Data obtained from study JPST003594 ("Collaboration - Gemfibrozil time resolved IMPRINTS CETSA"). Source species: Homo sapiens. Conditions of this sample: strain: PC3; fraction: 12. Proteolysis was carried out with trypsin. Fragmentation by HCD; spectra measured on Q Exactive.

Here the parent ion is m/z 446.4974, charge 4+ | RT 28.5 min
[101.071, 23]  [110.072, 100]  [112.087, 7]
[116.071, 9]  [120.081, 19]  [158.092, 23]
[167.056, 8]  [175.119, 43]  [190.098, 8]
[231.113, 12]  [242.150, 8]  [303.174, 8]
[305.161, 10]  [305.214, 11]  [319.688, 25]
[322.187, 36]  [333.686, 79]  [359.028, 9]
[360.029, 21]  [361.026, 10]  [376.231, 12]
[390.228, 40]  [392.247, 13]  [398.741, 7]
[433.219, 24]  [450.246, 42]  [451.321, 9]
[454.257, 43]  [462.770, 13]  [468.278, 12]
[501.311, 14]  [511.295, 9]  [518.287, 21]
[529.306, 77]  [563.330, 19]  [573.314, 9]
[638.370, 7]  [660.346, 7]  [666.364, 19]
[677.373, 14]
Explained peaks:
* 101.07 = immonium Q
* 110.07 = immonium H
* 112.09 = immonium R-NH3
* 120.08 = immonium F
* 158.09 = y1-NH3
* 175.12 = y1
* 242.15 = int. LQ
* 303.17 = b5^3+
* 305.16 = y2-NH3
* 305.21 = cleaved tag
* 322.19 = y2
* 333.69 = b3^2+
* 390.23 = b4^2+
* 392.25 = b1
* 433.22 = y3-NH3
* 450.25 = y3
* 454.26 = b5^2+
* 501.31 = a2
* 511.30 = b2-H2O
* 518.29 = b6^2+
* 529.31 = b2
* 563.33 = y4
* 638.37 = a3
* 660.35 = y5-NH3
* 666.36 = b3
* 677.37 = y5
Best candidate: (+304.21)-SHHLQQANIQFR [99%]
From protein: Cytoplasmic dynein 1 heavy chain 1 (DYNC1H1, Q14204); Organism: Homo sapiens; Precursor neutral mass: 1781.960 Da